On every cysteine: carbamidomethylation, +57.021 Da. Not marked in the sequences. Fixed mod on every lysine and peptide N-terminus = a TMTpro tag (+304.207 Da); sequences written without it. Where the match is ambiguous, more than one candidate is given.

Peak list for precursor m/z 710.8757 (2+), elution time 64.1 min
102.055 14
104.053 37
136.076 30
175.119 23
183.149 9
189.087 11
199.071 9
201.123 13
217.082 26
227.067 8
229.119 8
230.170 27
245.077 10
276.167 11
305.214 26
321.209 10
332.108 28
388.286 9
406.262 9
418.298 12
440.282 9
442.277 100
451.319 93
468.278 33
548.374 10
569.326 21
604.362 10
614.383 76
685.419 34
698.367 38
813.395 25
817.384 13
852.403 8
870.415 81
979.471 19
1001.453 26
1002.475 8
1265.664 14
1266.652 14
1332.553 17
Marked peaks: 175.119 is y1, 442.277 is y4, 817.384 is y7, 418.298 is b1, 604.362 is b3, 979.471 is b6, 102.055 is immonium E, 104.053 is immonium M, 305.214 is whole tag
Ranking:
1. LADMEDPIGR (fairly high)
PTMs: only the fixed ones
Elemental formula: C54[13C]7H102N14[15N]2O20S
Theoretical neutral mass: 1419.7353 Da
Precursor error: +1.1 ppm
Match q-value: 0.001
Stretches of unproven order: A2-D3, M4-D6, P7-G9

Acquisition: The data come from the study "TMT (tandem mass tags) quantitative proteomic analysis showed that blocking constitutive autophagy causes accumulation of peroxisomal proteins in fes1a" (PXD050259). This sample is of Arabidopsis thaliana origin. Conditions of this sample: material: seedlings; medium: MS solid medium. Digested with trypsin. Acquired on Q Exactive HF with HCD.